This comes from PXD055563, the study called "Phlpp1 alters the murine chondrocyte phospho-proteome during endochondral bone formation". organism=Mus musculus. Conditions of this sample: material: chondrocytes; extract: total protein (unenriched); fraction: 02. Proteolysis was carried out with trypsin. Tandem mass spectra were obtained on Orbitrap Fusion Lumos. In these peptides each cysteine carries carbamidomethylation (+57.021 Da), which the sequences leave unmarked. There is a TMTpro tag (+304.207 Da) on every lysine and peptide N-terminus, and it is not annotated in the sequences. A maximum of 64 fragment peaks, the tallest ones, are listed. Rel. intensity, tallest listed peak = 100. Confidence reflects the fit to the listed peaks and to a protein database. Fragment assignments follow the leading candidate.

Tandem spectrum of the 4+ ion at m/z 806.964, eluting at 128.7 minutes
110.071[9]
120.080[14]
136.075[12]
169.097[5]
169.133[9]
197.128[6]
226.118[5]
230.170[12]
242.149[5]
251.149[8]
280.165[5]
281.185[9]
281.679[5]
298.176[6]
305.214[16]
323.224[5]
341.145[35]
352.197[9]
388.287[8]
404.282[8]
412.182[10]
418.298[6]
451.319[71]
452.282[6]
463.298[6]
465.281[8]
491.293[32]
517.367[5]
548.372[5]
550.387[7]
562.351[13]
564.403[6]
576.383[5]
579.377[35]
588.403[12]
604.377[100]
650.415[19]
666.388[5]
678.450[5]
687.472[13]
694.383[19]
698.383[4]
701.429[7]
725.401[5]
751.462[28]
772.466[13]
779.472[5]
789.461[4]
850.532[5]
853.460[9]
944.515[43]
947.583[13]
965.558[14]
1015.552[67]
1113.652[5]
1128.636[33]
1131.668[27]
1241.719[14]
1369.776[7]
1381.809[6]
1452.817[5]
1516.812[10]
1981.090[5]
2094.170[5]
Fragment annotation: {"y1": 451.319, "y2": 579.377, "y3": 650.415, "y4": 751.462, "y5": 850.532, "y6": 947.583, "y8": 1131.668, "y10": 1381.809, "b1": 491.293, "b2": 604.377, "b3": 701.429, "b4": 772.466, "b6": 944.515, "b7": 1015.552, "b8": 1128.636, "b9": 1241.719, "b10": 1369.776, "b11": 1516.812, "b15": 1981.090, "b16": 2094.170, "y2-NH3": 562.351, "y2-NH3^2+": 281.679, "y8-H2O": 1113.652, "b11-CH4SO": 1452.817, "a1": 463.298, "a2": 576.383, "PA internal": 169.097, "PV-CO internal": 169.133, "PV internal": 197.128, "PAG internal": 226.118, "LQ internal": 242.149, "IH internal": 251.149, "LPS-H2O internal": 280.165, "LPS internal": 298.176, "PAGD internal": 341.145, "TIH internal": 352.197, "PAGDA internal": 412.182, "ITIH internal": 465.281, "imm. H": 110.071, "cleaved tag": 305.214}
Call: WLPAGDALLQM[+15.9949]ITIHLPSPVTAQK [high, 99%]
Protein: Elongation factor 2 (Eef2, P58252)
Protein's organism: Mus musculus
Order taken from the database: G5-D6, I12-I14, P17-S18